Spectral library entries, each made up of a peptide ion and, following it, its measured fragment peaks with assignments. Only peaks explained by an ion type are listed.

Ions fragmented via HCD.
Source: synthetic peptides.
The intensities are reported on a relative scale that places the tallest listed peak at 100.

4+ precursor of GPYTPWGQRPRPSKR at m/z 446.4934
127.087 22 = a2;
136.076 7 = imm. Y;
155.082 12 = b2;
175.119 6 = y1;
215.138 2 = y5+++;
233.128 3 = internal-PY-CO;
237.123 3 = internal-YT-CO;
261.123 2 = internal-PY;
265.120 2 = internal-YT;
318.146 2 = b3;
432.238 19 = y14++++;
432.489 16 = y14++++ M+1;
441.990 4 = parent-H2O++++;
442.243 4 = parent-H2O++++ M+1;
455.594 51 = y11+++;
489.276 50 = y12+++;
532.808 2 = y9-NH3++;
543.631 100 = y13+++;
575.980 2 = y14+++;
625.847 3 = y10-NH3++;
634.360 2 = y10++;
674.376 4 = y11-NH3++;
682.888 7 = y11++
Reliability: 0.98

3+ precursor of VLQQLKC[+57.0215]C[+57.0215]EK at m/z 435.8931
129.102 94 = y1-H2O;
130.086 25 = y1-NH3;
133.043 13 = imm. C(cam);
147.113 28 = y1;
185.165 76 = a2;
213.159 10 = b2;
214.155 10 = internal-LQ-CO;
242.150 40 = internal-LQ;
242.186 10 = internal-LK;
257.124 14 = internal-QQ;
258.145 16 = y2-H2O;
276.156 12 = y2;
290.080 9 = internal-C[+57.0215]E;
321.068 21 = internal-C[+57.0215]C[+57.0215];
362.660 6 = y5++;
370.206 15 = internal-LQQ;
402.218 5 = internal-LKC[+57.0215];
450.111 23 = internal-C[+57.0215]C[+57.0215]E;
474.225 16 = y7-H2O++;
474.720 22 = y7-NH3++;
538.255 46 = y8-H2O++;
538.750 64 = y8-NH3++;
578.204 14 = y4-H2O;
579.194 10 = y4-NH3;
596.216 100 = y4;
603.803 7 = y9++;
706.300 5 = y5-H2O;
707.291 5 = y5-NH3;
724.312 53 = y5;
837.395 40 = y6;
947.435 10 = y7-H2O;
948.430 27 = y7-NH3;
965.452 14 = y7
Reliability: 0.99